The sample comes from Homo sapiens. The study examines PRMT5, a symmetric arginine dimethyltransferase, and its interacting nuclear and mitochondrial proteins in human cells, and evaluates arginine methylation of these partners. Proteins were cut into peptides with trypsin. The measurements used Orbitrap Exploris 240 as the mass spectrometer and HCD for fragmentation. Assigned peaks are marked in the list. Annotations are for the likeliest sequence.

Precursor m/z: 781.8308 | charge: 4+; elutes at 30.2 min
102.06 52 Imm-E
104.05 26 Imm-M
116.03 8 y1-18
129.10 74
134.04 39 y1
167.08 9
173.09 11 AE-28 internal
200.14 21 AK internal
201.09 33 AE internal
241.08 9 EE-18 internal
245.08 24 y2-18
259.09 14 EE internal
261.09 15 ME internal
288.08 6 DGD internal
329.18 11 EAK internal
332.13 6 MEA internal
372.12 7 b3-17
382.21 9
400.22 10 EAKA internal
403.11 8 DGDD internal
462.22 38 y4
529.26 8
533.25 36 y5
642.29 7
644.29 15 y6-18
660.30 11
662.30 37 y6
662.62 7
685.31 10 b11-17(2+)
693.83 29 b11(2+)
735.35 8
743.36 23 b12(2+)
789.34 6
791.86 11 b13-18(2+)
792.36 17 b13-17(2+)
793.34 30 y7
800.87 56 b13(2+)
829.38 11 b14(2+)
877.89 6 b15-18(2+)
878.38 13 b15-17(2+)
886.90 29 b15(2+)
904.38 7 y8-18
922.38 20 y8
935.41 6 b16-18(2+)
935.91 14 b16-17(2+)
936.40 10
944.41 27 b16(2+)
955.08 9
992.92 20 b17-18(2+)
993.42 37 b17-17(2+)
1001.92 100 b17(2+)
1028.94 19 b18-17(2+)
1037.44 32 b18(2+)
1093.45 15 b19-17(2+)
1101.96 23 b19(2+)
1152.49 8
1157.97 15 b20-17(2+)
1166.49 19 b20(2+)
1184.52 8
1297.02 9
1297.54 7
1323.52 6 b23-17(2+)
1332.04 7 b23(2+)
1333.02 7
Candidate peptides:
  QMERLERENAEVDGDDDAEEMEAKAED [99%]
Mods: none
Calculated monoisotopic mass: 3123.2881 Da
Backbone bonds with an ion: 14 of 26
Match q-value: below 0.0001
Protein match: Eukaryotic translation initiation factor 2 subunit 1 (EIF2S1, P05198)
Position in protein: 289-315
Species: Homo sapiens
Observed mass: 3123.294 Da
Order taken from the database: Q1-E11, K24-E26